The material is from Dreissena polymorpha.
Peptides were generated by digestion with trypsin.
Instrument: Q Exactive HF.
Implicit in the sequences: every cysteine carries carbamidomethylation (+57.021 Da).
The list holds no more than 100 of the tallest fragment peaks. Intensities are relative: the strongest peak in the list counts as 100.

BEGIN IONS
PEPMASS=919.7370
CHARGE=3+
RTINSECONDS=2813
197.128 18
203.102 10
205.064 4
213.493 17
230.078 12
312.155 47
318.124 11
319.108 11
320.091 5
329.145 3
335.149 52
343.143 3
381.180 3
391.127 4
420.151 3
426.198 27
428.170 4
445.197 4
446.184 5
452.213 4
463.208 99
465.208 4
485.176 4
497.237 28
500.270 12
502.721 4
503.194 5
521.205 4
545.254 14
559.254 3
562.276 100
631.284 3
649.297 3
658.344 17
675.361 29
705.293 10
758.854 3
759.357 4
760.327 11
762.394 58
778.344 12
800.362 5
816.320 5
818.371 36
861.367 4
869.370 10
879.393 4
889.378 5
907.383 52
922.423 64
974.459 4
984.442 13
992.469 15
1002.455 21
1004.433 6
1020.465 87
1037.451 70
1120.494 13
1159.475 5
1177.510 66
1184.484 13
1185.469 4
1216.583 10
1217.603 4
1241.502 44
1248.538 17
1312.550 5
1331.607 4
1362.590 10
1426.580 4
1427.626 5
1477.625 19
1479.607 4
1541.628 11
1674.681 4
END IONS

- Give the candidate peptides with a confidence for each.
  * TTCGTKEEIPVDNAGM[Oxidation]DCSIVQCR 0.99

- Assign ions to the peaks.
  197.128 int PV, 203.102 b_2, 205.064 int GM[Oxidation], 230.078 int DN, 312.155 int PVD, 318.124 y_2-NH3, 319.108 int TCG, 320.091 int GM[Oxidation]D, 329.145 int VDN, 335.149 y_2, 391.127 int AGM[Oxidation]D, 420.151 b_4, 426.198 int PVDN, 445.197 y_3-H2O, 446.184 y_3-NH3, 463.208 y_3, 497.237 int PVDNA, 500.270 int KEEI, 503.194 b_5-H2O, 521.205 b_5, 545.254 y_4-NH3, 559.254 b_10 2+, 562.276 y_4, 631.284 b_6-H2O, 649.297 b_6, 658.344 y_5-NH3, 675.361 y_5, 705.293 y_12-NH3 2+, 758.854 b_14 2+, 759.357 b_14 2+ isotope, 760.327 b_7-H2O, 762.394 y_6, 778.344 b_7, 869.370 y_15 2+, 879.393 a_8, 889.378 b_8-H2O, 907.383 b_8, 922.423 y_7, 992.469 a_9, 1002.455 b_9-H2O, 1020.465 b_9, 1037.451 y_8, 1120.494 y_9-CH4SO, 1177.510 y_10-CH4SO, 1184.484 y_9, 1216.583 b_11, 1241.502 y_10, 1248.538 y_11-CH4SO, 1312.550 y_11, 1331.607 b_12, 1362.590 y_12-CH4SO, 1426.580 y_12, 1427.626 b_13-H2O, 1541.628 y_13

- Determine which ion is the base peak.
  The annotation at m/z 562.276 is y_4, which stands for the last 4 residues (VQCR), charge 1+.

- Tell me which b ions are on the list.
  b2, b4, b5, b6, b7, b8, b9, b10, b11, b12 and b14.

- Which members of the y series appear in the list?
  y2, y3, y4, y5, y6, y7, y8, y9, y10, y11, y12, y13 and y15.

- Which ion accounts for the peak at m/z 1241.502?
  m/z 1241.502 is due to y_10, that is, the last 10 residues (GMDCSIVQCR), charge 1+.